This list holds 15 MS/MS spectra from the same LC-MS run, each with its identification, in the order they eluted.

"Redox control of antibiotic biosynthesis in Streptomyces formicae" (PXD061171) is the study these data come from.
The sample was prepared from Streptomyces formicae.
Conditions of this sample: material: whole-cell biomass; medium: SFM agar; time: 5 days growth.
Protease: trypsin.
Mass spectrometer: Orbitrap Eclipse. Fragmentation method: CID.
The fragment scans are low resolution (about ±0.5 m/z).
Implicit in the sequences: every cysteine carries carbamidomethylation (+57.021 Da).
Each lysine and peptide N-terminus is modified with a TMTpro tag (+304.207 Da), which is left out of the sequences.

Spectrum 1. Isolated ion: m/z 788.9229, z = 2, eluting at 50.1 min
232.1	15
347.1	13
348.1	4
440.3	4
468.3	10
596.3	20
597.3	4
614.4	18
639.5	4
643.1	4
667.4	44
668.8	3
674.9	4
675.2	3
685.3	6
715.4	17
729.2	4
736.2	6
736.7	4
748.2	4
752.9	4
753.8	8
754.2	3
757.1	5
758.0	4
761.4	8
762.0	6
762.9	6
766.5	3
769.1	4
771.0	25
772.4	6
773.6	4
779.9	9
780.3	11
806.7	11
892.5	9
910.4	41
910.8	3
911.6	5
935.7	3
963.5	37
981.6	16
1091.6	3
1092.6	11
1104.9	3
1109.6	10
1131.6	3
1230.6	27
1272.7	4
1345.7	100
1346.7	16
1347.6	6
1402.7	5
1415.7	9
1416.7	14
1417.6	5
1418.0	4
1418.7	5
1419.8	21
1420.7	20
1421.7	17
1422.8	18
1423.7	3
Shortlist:
#1 YQAPQAPAVDGR	99%
PTMs: only the fixed ones; Bonds covered: 9 of 11; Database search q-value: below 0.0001; From protein: Secreted subtilisin-like protease (KY5_1732, A0A291Q4P7)
Peak labels: 232.1 y2; 347.1 y3; 440.3 a1; 468.3 b1; 596.3 b2; 614.4 y6; 667.4 b3; 685.3 y7; 779.9 parent-H2O++; 892.5 b5; 910.4 y9; 963.5 b6; 981.6 y10; 1091.6 y11-H2O; 1092.6 y11-NH3; 1109.6 y11; 1131.6 b8; 1230.6 b9; 1345.7 b10; 1346.7 b10 isotope; 1402.7 b11

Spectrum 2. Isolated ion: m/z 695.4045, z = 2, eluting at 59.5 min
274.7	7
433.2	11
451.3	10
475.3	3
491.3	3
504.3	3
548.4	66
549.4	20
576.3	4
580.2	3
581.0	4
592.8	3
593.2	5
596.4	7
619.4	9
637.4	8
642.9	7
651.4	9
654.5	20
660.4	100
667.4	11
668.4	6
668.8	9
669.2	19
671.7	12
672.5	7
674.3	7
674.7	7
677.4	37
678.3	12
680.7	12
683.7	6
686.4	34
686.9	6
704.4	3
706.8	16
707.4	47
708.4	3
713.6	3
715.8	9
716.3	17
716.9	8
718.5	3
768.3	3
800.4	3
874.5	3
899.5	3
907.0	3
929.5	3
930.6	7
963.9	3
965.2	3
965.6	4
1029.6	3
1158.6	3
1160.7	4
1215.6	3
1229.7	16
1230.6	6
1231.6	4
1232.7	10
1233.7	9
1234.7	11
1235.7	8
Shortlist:
#1 GEGAVIVVGER	95%
PTMs: only the fixed ones; Bonds covered: 7 of 10; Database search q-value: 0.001; From protein: NADH-quinone oxidoreductase (KY5_4713, A0A291QDF5)
Peak labels: 491.3 b2; 548.4 b3; 549.4 b3 isotope; 619.4 b4; 654.5 y6-H2O; 686.4 parent-H2O++; 718.5 b5; 899.5 y9; 930.6 b7; 1029.6 b8; 1215.6 b10

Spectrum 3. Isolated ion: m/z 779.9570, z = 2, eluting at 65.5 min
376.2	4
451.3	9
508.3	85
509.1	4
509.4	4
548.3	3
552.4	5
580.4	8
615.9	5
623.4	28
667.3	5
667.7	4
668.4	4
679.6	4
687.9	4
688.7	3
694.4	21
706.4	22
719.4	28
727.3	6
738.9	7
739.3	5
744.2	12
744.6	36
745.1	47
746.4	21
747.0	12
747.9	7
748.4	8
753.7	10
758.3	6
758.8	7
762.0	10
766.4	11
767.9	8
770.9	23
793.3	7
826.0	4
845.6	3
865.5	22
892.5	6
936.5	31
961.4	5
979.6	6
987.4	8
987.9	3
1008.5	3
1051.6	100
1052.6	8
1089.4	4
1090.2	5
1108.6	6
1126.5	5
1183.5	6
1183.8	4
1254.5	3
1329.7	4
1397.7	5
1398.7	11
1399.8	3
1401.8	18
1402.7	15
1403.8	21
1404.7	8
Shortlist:
#1 AGFSVVADGK	99%
PTMs: only the fixed ones; Bonds covered: 8 of 9; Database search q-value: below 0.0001; From protein: Aminomethyltransferase (gcvT, A0A291QGS8)
Peak labels: 376.2 b1; 451.3 y1; 508.3 y2; 552.4 a3; 580.4 b3; 623.4 y3; 667.3 b4; 694.4 y4; 748.4 b5-H2O; 766.4 b5; 770.9 parent-H2O++; 865.5 b6; 892.5 y6; 936.5 b7; 979.6 y7; 1051.6 b8; 1052.6 b8 isotope

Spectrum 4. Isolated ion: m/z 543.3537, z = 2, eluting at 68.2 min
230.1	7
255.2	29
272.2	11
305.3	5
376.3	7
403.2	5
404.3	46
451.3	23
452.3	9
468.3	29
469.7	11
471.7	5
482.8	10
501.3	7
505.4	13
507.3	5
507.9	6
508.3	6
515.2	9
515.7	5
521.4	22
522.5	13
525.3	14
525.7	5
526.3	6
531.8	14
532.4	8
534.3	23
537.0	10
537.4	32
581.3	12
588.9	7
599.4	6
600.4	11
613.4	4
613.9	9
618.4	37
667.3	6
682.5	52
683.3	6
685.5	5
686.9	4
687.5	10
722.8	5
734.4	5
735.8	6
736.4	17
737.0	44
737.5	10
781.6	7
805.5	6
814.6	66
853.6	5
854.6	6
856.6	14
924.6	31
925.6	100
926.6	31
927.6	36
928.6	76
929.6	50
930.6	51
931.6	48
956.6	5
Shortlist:
#1 VTIPVPR	98%
PTMs: only the fixed ones; Bonds covered: 4 of 6; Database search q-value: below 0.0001; From protein: threonine ammonia-lyase (KY5_0977, A0A291Q3D2)
Peak labels: 255.2 y2-NH3; 272.2 y2; 376.3 a1; 404.3 b1; 451.3 y4-NH3; 452.3 y4-NH3 isotope; 468.3 y4; 505.4 b2; 534.3 parent-H2O++; 581.3 y5; 600.4 b3-H2O; 618.4 b3; 682.5 y6; 683.3 y6 isotope; 687.5 a4; 814.6 b5

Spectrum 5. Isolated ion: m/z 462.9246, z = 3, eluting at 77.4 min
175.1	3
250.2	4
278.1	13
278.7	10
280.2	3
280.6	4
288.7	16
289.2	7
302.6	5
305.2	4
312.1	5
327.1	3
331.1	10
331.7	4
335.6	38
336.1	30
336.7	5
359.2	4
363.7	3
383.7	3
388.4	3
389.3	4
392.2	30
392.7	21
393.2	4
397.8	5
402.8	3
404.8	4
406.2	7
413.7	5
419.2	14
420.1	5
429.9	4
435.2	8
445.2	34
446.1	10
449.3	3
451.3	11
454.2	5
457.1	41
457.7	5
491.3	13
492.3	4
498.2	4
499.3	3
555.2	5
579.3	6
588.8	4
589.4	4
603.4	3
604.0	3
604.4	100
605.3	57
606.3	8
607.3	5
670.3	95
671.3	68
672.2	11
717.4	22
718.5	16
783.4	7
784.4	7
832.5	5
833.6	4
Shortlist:
#1 WLIDGWHR	99%
PTMs: only the fixed ones; Bonds covered: 7 of 7; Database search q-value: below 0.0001; From protein: Alkaline phosphatase (KY5_2288c, A0A291Q712)
Peak labels: 175.1 y1; 278.1 y4++; 312.1 y2; 335.6 y5++; 392.2 y6++; 445.2 b5++; 457.1 parent-H2O+++; 491.3 b1; 492.3 b1 isotope; 498.2 y3; 555.2 y4; 604.4 b2; 670.3 y5; 717.4 b3; 783.4 y6; 832.5 b4; 833.6 b4 isotope

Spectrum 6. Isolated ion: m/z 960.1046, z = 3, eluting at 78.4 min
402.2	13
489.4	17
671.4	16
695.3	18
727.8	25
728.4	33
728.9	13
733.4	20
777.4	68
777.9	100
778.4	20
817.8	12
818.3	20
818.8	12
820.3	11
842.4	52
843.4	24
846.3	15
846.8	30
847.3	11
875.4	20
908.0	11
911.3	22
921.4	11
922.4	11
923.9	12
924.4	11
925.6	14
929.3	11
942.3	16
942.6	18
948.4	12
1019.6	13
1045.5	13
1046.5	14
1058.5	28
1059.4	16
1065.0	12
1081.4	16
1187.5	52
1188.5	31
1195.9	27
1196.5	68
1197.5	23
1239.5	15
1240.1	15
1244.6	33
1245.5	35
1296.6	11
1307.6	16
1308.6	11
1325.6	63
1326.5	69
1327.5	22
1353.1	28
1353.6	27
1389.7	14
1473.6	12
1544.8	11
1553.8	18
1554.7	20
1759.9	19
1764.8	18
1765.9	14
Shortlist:
#1 GGFEFSEEGPLVEDCTSDESGGLR	99%
PTMs: only the fixed ones; Bonds covered: 14 of 23; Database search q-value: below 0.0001; From protein: Putative sporulation protein K (KY5_0841, A0A291Q2A6)
Peak labels: 402.2 y4; 489.4 y5; 695.3 b4; 733.4 y7; 777.9 b12++; 818.3 y15++; 820.3 y8; 842.4 b5; 843.4 b5 isotope; 846.8 y16++; 921.4 y9; 929.3 b6; 1058.5 b7; 1059.4 b7 isotope; 1081.4 y10; 1187.5 b8; 1188.5 b8 isotope; 1196.5 y11; 1197.5 y11 isotope; 1239.5 b20++; 1244.6 b9; 1307.6 y12-H2O; 1308.6 y12-H2O isotope; 1325.6 y12; 1553.8 b12; 1554.7 b12 isotope

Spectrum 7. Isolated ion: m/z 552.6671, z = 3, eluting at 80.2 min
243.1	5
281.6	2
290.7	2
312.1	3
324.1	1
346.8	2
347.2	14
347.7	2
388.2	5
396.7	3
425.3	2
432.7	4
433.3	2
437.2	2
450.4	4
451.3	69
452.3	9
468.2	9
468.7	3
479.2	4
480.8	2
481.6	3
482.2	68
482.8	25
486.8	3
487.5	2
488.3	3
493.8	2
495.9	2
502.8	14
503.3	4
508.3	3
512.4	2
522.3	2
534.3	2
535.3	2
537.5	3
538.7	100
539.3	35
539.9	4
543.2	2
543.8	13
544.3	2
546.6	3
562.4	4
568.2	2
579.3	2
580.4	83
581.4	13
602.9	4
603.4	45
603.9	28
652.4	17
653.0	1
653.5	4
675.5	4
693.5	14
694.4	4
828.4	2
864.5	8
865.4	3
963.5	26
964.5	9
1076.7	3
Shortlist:
#1 LYAPDVLEK	99%
PTMs: only the fixed ones; Bonds covered: 5 of 8; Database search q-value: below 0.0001; From protein: Enoyl-CoA hydratase (KY5_6275, A0A291QIL3)
Peak labels: 347.2 y3++; 396.7 y4++; 432.7 b5++; 451.3 y1; 452.3 y1 isotope; 482.2 b6++; 502.8 y6++; 539.3 b7++; 562.4 y2-H2O; 580.4 y2; 603.4 b8++; 652.4 b3; 675.5 y3-H2O; 693.5 y3; 694.4 y3 isotope; 864.5 b5; 865.4 b5 isotope; 963.5 b6; 964.5 b6 isotope; 1076.7 b7

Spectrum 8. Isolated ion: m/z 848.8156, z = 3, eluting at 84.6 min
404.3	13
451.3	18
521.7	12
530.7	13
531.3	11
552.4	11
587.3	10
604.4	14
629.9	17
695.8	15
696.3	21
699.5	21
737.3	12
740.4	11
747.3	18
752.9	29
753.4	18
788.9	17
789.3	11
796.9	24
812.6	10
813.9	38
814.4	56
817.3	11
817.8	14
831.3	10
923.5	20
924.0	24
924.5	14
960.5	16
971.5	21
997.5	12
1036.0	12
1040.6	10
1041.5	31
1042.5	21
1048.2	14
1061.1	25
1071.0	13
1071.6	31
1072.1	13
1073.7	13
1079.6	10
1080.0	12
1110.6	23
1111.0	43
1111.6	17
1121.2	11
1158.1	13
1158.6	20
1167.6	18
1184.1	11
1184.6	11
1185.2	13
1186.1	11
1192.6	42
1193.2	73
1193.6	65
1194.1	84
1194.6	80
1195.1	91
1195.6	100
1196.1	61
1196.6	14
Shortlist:
#1 VAEFINAPSRDEVIFTK	90%
PTMs: only the fixed ones; Bonds covered: 8 of 16; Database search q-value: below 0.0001; From protein: cysteine desulfurase (KY5_1842c, A0A291Q4Z5)
Peak labels: 404.3 b1; 451.3 y1; 552.4 y2; 604.4 b3; 699.5 y3; 752.9 b11++; 812.6 y4; 817.8 b12++; 923.5 b14++; 960.5 b6-H2O; 1040.6 y6; 1071.6 y16++

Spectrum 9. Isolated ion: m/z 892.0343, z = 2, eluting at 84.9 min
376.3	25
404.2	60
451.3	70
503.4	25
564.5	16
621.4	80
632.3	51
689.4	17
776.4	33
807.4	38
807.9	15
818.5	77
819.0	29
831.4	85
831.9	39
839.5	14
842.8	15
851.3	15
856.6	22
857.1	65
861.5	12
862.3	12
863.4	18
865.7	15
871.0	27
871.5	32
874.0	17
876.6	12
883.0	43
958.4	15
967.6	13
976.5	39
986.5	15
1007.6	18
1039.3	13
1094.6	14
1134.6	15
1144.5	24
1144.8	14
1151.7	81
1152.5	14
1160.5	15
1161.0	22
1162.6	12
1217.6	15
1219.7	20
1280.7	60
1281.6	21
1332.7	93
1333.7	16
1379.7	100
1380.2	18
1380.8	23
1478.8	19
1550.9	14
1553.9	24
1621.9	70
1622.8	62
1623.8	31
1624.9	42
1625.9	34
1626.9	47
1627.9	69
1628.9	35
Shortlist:
#1 VVEGSLSWGLK	99%
PTMs: only the fixed ones; Bonds covered: 9 of 10; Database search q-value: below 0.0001; From protein: Htaa domain-containing protein (KY5_2268c, A0A291Q6Z4)
Peak labels: 376.3 a1; 404.2 b1; 451.3 y1; 503.4 b2; 564.5 y2; 621.4 y3; 632.3 b3; 689.4 b4; 776.4 b5; 807.4 y4; 861.5 a6; 871.5 b6-H2O; 876.6 y5-H2O; 883.0 parent-H2O++; 958.4 b7-H2O; 976.5 b7; 1007.6 y6; 1094.6 y7; 1134.6 y8-NH3 or a8; 1151.7 y8; 1152.5 y8 isotope; 1162.6 b8; 1219.7 b9; 1280.7 y9; 1281.6 y9 isotope; 1332.7 b10; 1333.7 b10 isotope; 1379.7 y10

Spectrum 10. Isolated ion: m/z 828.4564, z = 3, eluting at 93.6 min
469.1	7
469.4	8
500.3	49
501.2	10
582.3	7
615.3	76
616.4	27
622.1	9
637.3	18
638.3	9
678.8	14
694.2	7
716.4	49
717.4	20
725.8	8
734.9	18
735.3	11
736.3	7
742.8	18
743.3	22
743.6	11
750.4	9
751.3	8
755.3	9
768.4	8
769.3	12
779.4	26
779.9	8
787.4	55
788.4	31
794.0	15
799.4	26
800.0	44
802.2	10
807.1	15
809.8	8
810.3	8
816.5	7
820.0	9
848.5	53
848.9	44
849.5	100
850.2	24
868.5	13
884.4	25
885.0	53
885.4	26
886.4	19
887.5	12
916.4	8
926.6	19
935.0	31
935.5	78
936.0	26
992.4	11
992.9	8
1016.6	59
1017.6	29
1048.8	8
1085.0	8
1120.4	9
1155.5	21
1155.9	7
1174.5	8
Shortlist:
#1 SLTELPAPEIELVATDPVER	90%
PTMs: only the fixed ones; Bonds covered: 8 of 19; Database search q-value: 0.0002; From protein: Dihydrofolate reductase (KY5_5564, A0A291QG42)
Peak labels: 500.3 y4; 501.2 y4 isotope; 615.3 y5; 616.4 y5 isotope; 716.4 y6; 734.9 y13++; 743.3 b11++; 787.4 y7; 788.4 y7 isotope; 799.4 b12++; 848.5 b5; 848.9 b13++; 868.5 y8-H2O; 885.0 b14++; 935.5 b15++; 1016.6 b7; 1017.6 b7 isotope

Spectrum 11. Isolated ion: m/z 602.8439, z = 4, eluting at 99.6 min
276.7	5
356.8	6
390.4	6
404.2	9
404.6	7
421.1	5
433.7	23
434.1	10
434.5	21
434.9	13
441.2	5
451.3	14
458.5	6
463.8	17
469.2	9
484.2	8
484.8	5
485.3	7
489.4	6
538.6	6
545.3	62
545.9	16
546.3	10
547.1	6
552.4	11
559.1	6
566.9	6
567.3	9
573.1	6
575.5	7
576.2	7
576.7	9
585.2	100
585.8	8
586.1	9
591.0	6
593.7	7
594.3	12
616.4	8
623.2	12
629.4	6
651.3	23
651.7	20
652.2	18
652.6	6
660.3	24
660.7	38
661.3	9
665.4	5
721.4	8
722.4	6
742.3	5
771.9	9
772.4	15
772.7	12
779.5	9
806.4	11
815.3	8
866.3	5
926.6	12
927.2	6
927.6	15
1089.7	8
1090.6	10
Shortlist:
#1 VIVYFYPAALTPGCTK	99%
PTMs: only the fixed ones; Bonds covered: 11 of 15; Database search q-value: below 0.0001
Peak labels: 276.7 y2++; 356.8 y3++; 404.2 b1; 433.7 y5++; 451.3 y1; 489.4 a2; 545.3 b6++; 552.4 y2; 576.7 y8++; 616.4 b3; 629.4 b8++; 660.7 y10++; 721.4 b10++; 772.4 b11++; 779.5 b4; 815.3 y12++; 926.6 b5; 1089.7 b6

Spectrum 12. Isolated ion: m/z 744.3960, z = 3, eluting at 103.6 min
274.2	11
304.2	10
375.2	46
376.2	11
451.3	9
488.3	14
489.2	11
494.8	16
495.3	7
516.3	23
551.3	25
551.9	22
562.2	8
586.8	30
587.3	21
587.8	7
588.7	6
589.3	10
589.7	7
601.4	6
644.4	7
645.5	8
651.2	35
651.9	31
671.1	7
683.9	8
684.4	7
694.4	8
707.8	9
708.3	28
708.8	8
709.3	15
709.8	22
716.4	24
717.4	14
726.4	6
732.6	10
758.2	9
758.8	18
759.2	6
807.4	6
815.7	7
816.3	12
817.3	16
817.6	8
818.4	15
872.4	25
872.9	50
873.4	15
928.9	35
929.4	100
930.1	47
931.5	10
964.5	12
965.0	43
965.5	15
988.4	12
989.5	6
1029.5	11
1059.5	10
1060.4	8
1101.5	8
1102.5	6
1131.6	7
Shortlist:
#1 EQPEAELAELTDLLAER	90%
PTMs: only the fixed ones; Bonds covered: 12 of 16; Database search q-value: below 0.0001; From protein: Nodulin 21-related protein (KY5_1738c, A0A291Q5H7)
Peak labels: 304.2 y2; 375.2 y3; 376.2 y3 isotope; 488.3 y4; 562.2 b2; 586.8 b8++; 601.4 y5; 651.2 b9++; 707.8 b10++; 716.4 y6; 717.4 y6 isotope; 758.8 b11++; 872.9 b13++; 929.4 b14++; 965.0 b15++; 988.4 b6; 989.5 b6 isotope; 1029.5 b16++; 1059.5 y9; 1060.4 y9 isotope; 1101.5 b7; 1102.5 b7 isotope

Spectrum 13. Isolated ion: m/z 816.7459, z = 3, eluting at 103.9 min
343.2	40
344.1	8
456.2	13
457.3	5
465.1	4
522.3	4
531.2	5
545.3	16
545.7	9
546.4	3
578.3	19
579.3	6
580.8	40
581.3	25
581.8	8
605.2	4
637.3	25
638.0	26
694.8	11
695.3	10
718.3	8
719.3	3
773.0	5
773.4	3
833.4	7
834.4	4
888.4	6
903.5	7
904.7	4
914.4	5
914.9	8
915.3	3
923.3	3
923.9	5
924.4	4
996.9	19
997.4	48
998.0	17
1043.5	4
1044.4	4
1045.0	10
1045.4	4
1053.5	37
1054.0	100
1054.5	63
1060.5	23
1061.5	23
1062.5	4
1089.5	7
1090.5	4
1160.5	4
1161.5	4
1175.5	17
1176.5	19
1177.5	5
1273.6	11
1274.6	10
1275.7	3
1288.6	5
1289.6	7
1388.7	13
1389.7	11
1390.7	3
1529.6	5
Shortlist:
#1 CLPGGGGWALDPSDSAFLPLGG	90%
PTMs: only the fixed ones; Bonds covered: 10 of 21; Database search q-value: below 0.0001; From protein: Secreted protein (KY5_0504c, A0A291Q1Q1)
Peak labels: 343.2 y4; 456.2 y5; 457.3 y5 isotope; 465.1 b1; 545.3 b8++; 578.3 b2; 579.3 b2 isotope; 580.8 b9++; 637.3 b10++; 694.8 b11++; 903.5 b7; 904.7 b7 isotope; 914.4 b16-H2O++; 923.3 b16++; 997.4 b17++; 1045.0 b18-H2O++ or b18-NH3++; 1054.0 b18++; 1060.5 y11; 1061.5 a8; 1089.5 b8; 1090.5 b8 isotope; 1160.5 b9; 1175.5 y12; 1273.6 b10; 1274.6 b10 isotope; 1288.6 y13; 1388.7 b11; 1389.7 b11 isotope

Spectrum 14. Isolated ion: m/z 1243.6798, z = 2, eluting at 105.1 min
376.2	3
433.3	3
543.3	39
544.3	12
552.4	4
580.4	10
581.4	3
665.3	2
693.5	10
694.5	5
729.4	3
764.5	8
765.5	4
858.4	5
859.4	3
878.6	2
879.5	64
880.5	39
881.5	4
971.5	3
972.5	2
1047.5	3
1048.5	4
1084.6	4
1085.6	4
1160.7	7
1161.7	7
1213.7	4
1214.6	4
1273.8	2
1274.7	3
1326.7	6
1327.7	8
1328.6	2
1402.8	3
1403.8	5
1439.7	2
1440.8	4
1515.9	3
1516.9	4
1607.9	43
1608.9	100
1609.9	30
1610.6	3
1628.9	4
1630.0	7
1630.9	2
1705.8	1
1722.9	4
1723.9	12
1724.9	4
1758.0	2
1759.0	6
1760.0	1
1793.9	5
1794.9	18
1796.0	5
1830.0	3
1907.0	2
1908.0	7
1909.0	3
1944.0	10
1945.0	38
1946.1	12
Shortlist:
#1 AGFIADPAILELIEADPEAAR	99%
PTMs: only the fixed ones; Bonds covered: 14 of 20; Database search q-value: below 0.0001; From protein: 3-dehydroquinate synthase (aroB, A0A291Q465)
Peak labels: 376.2 b1; 433.3 b2; 543.3 y5; 544.3 y5 isotope; 552.4 a3; 580.4 b3; 581.4 b3 isotope; 693.5 b4; 694.5 b4 isotope; 729.4 y7; 764.5 b5; 765.5 b5 isotope; 858.4 y8; 859.4 y8 isotope; 879.5 b6; 880.5 b6 isotope; 971.5 y9; 972.5 y9 isotope; 1047.5 b8; 1084.6 y10; 1160.7 b9; 1213.7 y11; 1273.8 b10; 1326.7 y12; 1402.8 b11; 1515.9 b12; 1607.9 y15; 1628.9 b13; 1722.9 y16; 1758.0 b14; 1793.9 y17; 1944.0 b16

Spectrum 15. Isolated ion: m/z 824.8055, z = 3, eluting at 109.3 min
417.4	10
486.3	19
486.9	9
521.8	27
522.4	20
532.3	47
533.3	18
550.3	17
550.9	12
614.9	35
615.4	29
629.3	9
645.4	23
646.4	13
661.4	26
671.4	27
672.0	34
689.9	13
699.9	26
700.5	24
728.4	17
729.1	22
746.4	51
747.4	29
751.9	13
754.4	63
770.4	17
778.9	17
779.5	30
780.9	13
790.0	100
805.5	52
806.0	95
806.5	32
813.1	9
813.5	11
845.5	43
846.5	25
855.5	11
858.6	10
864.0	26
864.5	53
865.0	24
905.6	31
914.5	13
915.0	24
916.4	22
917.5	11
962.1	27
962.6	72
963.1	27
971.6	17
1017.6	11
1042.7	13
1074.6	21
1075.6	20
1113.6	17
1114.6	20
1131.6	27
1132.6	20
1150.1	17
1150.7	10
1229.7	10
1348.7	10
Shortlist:
#1 LGLAAQLAGELGGTAVTLDELR	99%
PTMs: only the fixed ones; Bonds covered: 12 of 21; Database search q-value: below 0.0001; From protein: Mg-protoporphyrin IX chelatase (KY5_1769, A0A291Q5L9)
Peak labels: 417.4 y3; 532.3 y4; 533.3 y4 isotope; 645.4 y5; 671.4 b11++; 699.9 b12++; 728.4 b13++ or y6-H2O; 746.4 y6; 747.4 y6 isotope; 778.9 b14++; 805.5 b15-H2O++; 845.5 y7; 846.5 y7 isotope; 858.6 b6; 864.0 b16++; 905.6 b17-H2O++; 914.5 b17++; 916.4 y8; 917.5 y8 isotope; 971.6 b7; 1017.6 y9; 1042.7 b8; 1074.6 y10; 1131.6 y11; 1132.6 y11 isotope